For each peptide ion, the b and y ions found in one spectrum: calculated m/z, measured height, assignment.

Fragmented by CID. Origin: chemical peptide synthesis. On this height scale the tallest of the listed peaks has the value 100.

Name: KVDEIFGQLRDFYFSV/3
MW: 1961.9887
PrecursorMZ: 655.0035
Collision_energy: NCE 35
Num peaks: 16
205.118 8 y2
352.187 7 y3
515.250 5 y4
585.324 2 b5
587.798 4 y9^2
593.833 5 b10^2
616.309 35 y10^2
689.843 1 y11^2
724.880 15 b12^2
732.393 1 b6
777.345 1 y6
806.412 52 b13^2
879.946 100 b14^2
917.473 2 b8
923.462 55 b15^2
933.446 1 y7

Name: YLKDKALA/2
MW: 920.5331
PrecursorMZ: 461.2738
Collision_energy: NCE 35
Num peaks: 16
203.139 8 y2
274.176 2 y3
277.155 29 b2
323.200 21 y6^2
360.208 2 b6^2
379.742 15 y7^2
402.271 27 y4
405.250 2 b3
416.750 90 b7^2
517.298 26 y5
520.277 7 b4
645.393 100 y6
648.372 11 b5
719.409 12 b6
758.477 7 y7
832.493 3 b7

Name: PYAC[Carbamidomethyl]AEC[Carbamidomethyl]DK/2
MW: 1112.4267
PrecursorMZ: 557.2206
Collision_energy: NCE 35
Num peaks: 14
261.123 26 b2
262.140 4 y2
332.160 12 b3
422.170 9 y3
492.191 6 b4
508.694 6 y8^2
551.213 4 y4
622.250 16 y5
692.271 6 b6
782.281 32 y6
852.302 2 b7
853.318 100 y7
967.328 7 b8
1016.381 19 y8

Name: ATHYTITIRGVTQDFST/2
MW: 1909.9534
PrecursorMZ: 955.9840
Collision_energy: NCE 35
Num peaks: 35
310.151 3 b3
451.243 1 b8^2
469.193 1 y4
473.214 4 b4
562.291 2 y10^2
574.262 5 b5
597.251 4 y5
607.338 2 b11^2
657.862 4 b12^2
669.357 8 y12^2
687.346 9 b6
698.299 8 y6
721.891 10 b13^2
779.405 38 b14^2
788.394 6 b7
797.368 3 y7
801.412 3 y14^2
852.939 40 b15^2
854.389 10 y8
869.942 19 y15^2
896.455 100 b16^2
901.478 14 b8
920.465 8 y16^2
1010.490 18 y9
1057.579 17 b9
1114.600 7 b10
1123.574 6 y10
1213.669 30 b11
1224.622 16 y11
1314.716 9 b12
1337.706 9 y12
1438.754 12 y13
1442.775 5 b13
1557.802 1 b14
1601.817 5 y14

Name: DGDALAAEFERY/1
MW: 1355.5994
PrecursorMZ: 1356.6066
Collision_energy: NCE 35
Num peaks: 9
614.278 6 b7
743.321 2 b8
814.373 2 y6
885.410 2 y7
998.494 2 y8
1069.531 100 y9
1175.533 11 b11
1184.558 5 y10
1241.580 94 y11

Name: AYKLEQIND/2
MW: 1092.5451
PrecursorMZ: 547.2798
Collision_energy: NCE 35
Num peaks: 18
235.108 14 b2
248.088 43 y2
361.172 28 y3
363.203 18 b3
367.198 2 b6^2
423.740 11 b7^2
430.230 14 y7^2
476.287 23 b4
480.761 100 b8^2
489.230 62 y4
511.761 8 y8^2
605.329 72 b5
618.273 13 y5
731.357 49 y6
733.388 58 b6
846.472 85 b7
859.452 35 y7
960.515 6 b8